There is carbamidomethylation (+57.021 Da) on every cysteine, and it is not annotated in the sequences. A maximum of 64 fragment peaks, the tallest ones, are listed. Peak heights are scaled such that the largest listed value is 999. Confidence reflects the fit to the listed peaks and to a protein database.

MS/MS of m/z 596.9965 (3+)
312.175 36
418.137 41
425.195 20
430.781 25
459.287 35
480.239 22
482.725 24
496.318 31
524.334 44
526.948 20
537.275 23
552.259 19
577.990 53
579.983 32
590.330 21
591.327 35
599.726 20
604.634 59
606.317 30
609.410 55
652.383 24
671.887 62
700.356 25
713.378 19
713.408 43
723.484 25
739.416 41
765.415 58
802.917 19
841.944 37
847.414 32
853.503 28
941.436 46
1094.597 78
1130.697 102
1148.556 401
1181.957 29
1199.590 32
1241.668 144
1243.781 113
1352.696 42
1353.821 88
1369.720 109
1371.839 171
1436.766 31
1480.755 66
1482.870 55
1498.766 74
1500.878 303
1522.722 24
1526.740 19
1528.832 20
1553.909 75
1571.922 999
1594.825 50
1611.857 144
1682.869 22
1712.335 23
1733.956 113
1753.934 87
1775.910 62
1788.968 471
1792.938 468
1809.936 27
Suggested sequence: GCAEQLTLGHLLVHLK [90%]
Modifications: only the fixed ones | Elemental formula: C79H133N23O22S | Intensity explained: 46% | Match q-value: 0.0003 | Source protein: TNF receptor-associated factor 3 (Traf3, Q60803) | Residues: 122-137 | Species: Mus musculus | Residues whose order the peaks leave open: T7-L11, V13-K16
Peak annotations: y14 (1571.922), precursor (1788.968), y13 (1500.878), y12 (1371.839), y11 (1243.781), y10 (1130.697), y12-H2O (1353.821), y14-H2O (1553.909), y13-H2O (1482.870), y5 (609.410), y15+++ (577.990), b4 (418.137), y4 (496.318)

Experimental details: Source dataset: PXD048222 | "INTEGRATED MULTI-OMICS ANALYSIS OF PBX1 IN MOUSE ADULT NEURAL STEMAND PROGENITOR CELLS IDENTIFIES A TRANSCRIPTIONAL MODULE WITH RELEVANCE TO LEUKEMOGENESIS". Sample: Mus musculus. Digestion was done with trypsin. Acquired on timsTOF Pro 2. Fragments with a clear isotope pattern were recalculated as singly charged ions.